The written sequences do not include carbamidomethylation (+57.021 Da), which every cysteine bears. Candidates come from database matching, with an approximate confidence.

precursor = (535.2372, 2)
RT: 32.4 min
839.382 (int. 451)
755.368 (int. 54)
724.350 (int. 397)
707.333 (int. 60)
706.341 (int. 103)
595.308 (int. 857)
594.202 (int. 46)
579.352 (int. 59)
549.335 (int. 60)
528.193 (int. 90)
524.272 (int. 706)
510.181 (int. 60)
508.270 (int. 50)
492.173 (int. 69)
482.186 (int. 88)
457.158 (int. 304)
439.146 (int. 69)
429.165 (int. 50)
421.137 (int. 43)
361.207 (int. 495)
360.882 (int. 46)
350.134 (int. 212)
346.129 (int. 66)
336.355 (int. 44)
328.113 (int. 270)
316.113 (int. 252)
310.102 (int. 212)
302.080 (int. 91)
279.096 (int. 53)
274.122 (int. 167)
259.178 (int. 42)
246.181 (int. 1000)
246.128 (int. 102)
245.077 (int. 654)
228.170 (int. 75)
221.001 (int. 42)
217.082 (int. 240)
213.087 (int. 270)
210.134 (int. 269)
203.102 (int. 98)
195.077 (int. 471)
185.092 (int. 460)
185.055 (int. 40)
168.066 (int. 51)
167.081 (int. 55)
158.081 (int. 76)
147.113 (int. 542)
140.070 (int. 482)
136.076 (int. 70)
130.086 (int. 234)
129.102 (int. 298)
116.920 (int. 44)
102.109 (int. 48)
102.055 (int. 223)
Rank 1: ETDEAYDVK (0.99)
Modified residues: none
Calculated mass: 1068.4611 Da
Bond coverage: 7 of 8
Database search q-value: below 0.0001
From protein: Heat-shock protein Hsp20 (BSQ49_11185, A0A3S6QRJ1)
Residues: 43-51
Measured neutral mass: 1068.460 Da
Fragment assignments: y2 at 246.181, y5 at 595.308, y4 at 524.272, int. DE at 245.077, y1 at 147.113, y3 at 361.207, y7 at 839.382, y6 at 724.350, b4-H2O at 457.158, y1-H2O at 129.102, b3-H2O at 328.113, b2-H2O at 213.087, int. DEA at 316.113, int. TD at 217.082, y1-NH3 at 130.086, a1 at 102.055, int. AYD at 350.134, y6-H2O at 706.341, a2 at 203.102, b5-H2O at 528.193, y2-H2O at 228.170, immonium Y at 136.076, b3 at 346.129, int. YD at 279.096

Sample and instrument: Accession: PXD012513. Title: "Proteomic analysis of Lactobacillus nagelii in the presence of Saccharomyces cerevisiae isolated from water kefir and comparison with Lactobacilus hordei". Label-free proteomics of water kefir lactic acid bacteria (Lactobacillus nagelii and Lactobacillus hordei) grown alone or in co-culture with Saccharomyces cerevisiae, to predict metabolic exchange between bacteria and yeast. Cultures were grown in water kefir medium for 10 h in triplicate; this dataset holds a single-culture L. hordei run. Recorded for this sample: organism: Liquorilactobacillus hordei; strain: TMW 1.1822; material: whole culture cells; treatment: none (single culture); time: 10 hour; medium: water kefir medium. Protein digestion was performed with trypsin. The measurements used Q Exactive HF as the mass spectrometer and HCD for fragmentation.